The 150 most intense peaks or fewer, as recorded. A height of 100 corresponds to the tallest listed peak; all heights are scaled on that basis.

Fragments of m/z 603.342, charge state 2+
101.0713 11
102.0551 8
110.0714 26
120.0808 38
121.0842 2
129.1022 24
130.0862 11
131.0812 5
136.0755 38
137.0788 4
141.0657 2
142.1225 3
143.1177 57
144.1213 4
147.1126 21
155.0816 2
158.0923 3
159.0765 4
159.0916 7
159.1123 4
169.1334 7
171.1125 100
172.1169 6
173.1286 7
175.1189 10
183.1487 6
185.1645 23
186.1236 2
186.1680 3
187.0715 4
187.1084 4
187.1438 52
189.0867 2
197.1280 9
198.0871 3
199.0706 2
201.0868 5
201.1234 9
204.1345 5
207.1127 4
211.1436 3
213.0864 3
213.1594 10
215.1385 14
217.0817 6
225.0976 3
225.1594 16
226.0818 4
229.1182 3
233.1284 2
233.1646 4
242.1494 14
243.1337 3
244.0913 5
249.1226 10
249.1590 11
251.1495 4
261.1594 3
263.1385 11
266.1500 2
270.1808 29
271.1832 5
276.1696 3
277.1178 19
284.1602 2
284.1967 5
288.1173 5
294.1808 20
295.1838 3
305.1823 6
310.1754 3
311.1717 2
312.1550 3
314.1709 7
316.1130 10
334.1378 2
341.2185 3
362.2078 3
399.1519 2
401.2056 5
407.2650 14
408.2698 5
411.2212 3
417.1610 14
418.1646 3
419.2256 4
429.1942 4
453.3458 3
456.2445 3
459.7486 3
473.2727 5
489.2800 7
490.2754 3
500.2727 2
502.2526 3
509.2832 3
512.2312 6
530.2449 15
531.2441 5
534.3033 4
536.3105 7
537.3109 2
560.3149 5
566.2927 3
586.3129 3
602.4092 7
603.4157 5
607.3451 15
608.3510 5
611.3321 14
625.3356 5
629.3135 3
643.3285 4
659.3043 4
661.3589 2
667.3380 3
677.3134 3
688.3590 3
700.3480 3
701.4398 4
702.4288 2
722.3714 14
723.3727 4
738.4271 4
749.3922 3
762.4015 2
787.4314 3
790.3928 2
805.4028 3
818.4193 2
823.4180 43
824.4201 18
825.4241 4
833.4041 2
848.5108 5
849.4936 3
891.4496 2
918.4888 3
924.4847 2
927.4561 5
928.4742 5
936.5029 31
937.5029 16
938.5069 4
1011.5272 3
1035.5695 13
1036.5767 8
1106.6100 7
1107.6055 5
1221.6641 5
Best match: VAVLTDAELFK, 99%
Calculated mass: 1204.6703 Da
Intensity explained: 61%
Bond coverage: 10 of 10
Observed mass: 1204.669 Da
Order taken from the database: none
Annotated peaks:
- 102.0551: immonium E
- 120.0808: immonium F
- 121.0842: immonium F iso1
- 129.1022: y1-H2O
- 130.0862: y1-NH3
- 143.1177: a2
- 144.1213: a2 iso1
- 147.1126: y1
- 159.0765: internal-DA-CO
- 171.1125: b2
- 172.1169: b2 iso1
- 185.1645: internal-VL-CO
- 186.1680: internal-VL-CO iso1
- 187.0715: internal-DA
- 187.1438: internal-LT-CO
- 189.0867: internal-TD-CO
- 197.1280: internal-LT-H2O
- 199.0706: internal-TD-H2O
- 201.0868: internal-AE
- 213.1594: internal-VL
- 215.1385: internal-LT
- 217.0817: internal-TD
- 233.1646: internal-LF-CO
- 243.1337: internal-EL
- 261.1594: internal-LF
- 270.1808: b3
- 271.1832: b3 iso1
- 276.1696: y2-H2O
- 284.1967: internal-AVL
- 288.1173: internal-TDA
- 294.1808: y2
- 295.1838: y2 iso1
- 314.1709: internal-AEL
- 316.1130: internal-DAE
- 401.2056: internal-LTDA
- 407.2650: y3
- 408.2698: y3 iso1
- 417.1610: internal-TDAE
- 418.1646: internal-TDAE iso1
- 429.1942: internal-DAEL
- 459.7486: y8-H2O++
- 509.2832: y9-H2O++
- 536.3105: y4
- 537.3109: y4 iso1
- 607.3451: y5
- 608.3510: y5 iso1
- 722.3714: y6
- 723.3727: y6 iso1
- 805.4028: y7-H2O
- 823.4180: y7
- 824.4201: y7 iso1
- 825.4241: y7 iso2
- 918.4888: y8-H2O
- 936.5029: y8
- 937.5029: y8 iso1
- 938.5069: y8 iso2
- 1035.5695: y9
- 1036.5767: y9 iso1
- 1106.6100: y10
- 1107.6055: y10 iso1

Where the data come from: Species: Drosophila melanogaster. Digestion: trypsin. MS/MS on Q Exactive, fragmentation by HCD.